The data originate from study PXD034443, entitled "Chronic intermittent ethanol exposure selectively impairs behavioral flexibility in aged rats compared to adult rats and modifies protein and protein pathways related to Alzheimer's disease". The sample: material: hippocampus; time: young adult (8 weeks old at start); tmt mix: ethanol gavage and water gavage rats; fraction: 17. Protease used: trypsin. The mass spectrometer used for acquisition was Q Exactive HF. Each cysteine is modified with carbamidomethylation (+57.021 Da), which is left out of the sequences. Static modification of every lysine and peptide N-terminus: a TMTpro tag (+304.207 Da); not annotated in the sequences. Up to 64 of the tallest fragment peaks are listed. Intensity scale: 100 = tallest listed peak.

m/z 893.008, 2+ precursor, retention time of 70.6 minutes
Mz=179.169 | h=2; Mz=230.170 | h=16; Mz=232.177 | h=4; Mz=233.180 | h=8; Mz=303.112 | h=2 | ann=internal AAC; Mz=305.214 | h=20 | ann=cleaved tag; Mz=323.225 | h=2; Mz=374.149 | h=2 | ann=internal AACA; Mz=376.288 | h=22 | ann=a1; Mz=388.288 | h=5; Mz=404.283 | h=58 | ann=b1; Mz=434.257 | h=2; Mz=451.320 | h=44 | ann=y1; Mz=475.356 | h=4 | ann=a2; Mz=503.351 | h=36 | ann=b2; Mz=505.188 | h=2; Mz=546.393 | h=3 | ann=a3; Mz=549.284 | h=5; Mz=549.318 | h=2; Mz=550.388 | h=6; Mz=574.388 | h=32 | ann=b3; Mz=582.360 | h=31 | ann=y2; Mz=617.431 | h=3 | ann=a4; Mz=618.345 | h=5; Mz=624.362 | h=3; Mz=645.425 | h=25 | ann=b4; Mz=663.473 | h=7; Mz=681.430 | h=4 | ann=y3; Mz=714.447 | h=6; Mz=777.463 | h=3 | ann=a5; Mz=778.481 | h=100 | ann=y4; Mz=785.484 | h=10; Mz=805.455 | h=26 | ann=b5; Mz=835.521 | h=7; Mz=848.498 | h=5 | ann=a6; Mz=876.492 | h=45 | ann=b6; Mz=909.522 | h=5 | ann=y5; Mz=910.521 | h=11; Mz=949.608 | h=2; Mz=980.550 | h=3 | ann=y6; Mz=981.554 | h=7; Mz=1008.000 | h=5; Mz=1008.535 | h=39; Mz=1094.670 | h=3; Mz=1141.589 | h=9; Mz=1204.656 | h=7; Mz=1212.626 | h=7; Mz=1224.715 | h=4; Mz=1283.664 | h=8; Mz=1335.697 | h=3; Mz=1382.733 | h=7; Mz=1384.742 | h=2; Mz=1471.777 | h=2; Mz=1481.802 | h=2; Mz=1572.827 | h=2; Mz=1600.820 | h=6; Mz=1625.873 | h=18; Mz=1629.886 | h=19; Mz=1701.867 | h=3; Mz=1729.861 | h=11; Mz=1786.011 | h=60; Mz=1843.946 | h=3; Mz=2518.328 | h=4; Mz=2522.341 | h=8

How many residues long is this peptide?
Number of residues: 11.

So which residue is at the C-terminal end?
K, that is, lysine.

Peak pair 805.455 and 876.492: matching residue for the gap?
The spacing of 71.037 matches alanine (A), whose residue mass is 71.037.

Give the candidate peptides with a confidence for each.
VVAACAMPVMK
Chance of being right: 0.99
Alternative assignments: none found

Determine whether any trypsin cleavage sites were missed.
Zero missed sites.

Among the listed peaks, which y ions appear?
y1, y2, y3, y4, y5 and y6.

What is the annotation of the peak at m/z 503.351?
The identity of the m/z 503.351 peak is b2: the first 2 residues (VV), charge 1+.

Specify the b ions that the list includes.
b1, b2, b3, b4, b5 and b6.